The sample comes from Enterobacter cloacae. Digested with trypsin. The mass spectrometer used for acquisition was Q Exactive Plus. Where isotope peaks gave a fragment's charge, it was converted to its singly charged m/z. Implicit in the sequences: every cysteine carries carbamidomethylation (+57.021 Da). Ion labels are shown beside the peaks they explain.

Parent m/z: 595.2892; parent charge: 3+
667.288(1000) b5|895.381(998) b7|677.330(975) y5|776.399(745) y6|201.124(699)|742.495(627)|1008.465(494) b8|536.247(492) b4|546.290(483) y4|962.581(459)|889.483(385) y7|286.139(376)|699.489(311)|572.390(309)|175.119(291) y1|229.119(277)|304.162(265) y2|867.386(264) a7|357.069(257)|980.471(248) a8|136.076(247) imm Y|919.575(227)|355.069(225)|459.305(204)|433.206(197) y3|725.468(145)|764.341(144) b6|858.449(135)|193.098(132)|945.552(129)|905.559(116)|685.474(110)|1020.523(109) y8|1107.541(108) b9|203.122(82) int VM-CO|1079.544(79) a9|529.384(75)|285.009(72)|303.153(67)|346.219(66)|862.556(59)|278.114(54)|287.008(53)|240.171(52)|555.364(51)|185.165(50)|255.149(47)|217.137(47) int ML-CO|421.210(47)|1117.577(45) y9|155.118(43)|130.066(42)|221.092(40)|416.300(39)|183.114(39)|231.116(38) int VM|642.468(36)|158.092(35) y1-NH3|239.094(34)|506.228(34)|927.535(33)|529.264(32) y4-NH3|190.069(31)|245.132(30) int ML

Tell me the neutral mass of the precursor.
Neutral mass: 1782.846 Da; formula: (m/z − 1.00728) × 3.

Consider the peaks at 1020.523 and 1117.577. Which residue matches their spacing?
The match is proline (P): gap 97.054, residue mass 97.053.

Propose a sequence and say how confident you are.
RYTDMPMLVMLEER
Reliability: 99%